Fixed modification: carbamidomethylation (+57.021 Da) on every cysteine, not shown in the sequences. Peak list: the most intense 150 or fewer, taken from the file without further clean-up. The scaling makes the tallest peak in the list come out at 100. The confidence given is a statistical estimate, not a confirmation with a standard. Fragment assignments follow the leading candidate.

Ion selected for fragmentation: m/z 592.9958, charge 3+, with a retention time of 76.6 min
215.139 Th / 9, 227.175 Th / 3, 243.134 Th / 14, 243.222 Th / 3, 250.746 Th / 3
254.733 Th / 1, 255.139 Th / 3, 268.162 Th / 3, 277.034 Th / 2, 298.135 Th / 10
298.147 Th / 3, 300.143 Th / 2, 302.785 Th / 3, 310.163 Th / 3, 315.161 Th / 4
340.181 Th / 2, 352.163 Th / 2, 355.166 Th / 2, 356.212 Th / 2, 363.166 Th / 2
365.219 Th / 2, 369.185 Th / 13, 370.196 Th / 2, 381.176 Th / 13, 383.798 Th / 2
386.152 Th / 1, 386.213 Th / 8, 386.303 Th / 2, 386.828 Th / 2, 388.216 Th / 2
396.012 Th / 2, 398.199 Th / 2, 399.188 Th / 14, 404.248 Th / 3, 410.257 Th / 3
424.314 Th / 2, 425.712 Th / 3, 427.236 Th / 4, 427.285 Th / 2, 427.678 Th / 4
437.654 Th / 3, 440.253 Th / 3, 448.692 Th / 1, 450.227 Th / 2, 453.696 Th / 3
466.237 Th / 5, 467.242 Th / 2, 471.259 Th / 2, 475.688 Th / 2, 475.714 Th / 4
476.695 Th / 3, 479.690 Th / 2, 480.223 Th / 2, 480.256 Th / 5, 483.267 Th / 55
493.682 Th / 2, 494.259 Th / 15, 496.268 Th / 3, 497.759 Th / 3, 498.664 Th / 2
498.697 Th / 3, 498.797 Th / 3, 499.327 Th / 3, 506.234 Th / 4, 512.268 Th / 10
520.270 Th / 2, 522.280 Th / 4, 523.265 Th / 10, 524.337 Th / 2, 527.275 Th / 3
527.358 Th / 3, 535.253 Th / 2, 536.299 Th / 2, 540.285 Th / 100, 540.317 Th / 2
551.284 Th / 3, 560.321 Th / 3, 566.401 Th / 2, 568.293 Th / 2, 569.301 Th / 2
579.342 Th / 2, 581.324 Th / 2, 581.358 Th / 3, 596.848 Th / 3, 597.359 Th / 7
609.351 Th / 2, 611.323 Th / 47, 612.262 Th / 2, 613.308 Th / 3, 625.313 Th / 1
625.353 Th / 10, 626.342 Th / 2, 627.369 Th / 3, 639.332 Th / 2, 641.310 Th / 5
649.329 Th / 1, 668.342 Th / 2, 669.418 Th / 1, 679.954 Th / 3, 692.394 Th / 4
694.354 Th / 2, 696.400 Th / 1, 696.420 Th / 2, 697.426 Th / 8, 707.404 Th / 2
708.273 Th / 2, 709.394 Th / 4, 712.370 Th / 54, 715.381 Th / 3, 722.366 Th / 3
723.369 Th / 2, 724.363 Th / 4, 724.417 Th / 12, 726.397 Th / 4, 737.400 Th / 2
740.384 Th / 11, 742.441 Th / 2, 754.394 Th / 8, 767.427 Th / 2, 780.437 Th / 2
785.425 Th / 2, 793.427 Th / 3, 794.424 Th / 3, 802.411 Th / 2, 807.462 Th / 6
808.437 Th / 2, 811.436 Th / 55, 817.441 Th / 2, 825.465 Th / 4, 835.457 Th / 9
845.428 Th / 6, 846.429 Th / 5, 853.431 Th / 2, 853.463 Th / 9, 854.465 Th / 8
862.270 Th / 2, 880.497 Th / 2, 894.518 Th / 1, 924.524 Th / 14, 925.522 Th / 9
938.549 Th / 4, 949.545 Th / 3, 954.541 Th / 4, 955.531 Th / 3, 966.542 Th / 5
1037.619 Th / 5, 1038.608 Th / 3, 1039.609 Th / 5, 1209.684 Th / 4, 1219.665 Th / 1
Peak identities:
386.213 → y4
483.267 → y5 +P
540.285 → y6 +G
611.323 → y7 +A
712.370 → y8 +T
811.436 → y9 +V
924.524 → y10 +L
1037.619 → y11 +L
1209.684 → y13 +AT
243.134 → b2 +EL
568.293 → b5 +VPE
639.332 → b6 +A
740.384 → b7 +T
853.463 → b8 +L
966.542 → b9 +L
369.185 → y4-NH3
466.237 → y5-NH3
523.265 → y6-NH3
694.354 → y8-H2O
793.427 → y9-H2O
596.848 → y13-NH3++
709.394 → y15-H2O++
722.366 → b7-H2O
835.457 → b8-H2O
1219.665 → b12-H2O
215.139 → a2
825.465 → a8
938.549 → a9
227.175 → internal LL
399.188 → internal PEAT
512.268 → internal PEATL
625.353 → internal PEATLL
467.242 → y5-NH3 M+1
723.369 → b7-H2O M+1
794.424 → y9-H2O M+1
854.465 → b8 M+1
925.522 → y10 M+1
Rank 1: ELVPEATLLVTAGPPGGR 99%
Modified residues: none
Chemical formula: C79H133N21O25
Monoisotopic mass: 1775.9781 Da
Explained intensity: 60%
Source protein: NLR family pyrin domain containing 13 (NLRP13, G3MYV6)
Location: 296-313
Taxon: Bos taurus
Residues whose order the peaks leave open: E1-L2, V3-E5, P15-R18

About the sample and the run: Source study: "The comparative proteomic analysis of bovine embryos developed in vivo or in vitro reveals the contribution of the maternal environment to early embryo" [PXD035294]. The sample analysed here came from Bos taurus. The proteins were cleaved with trypsin. The mass spectrometer used for acquisition was timsTOF.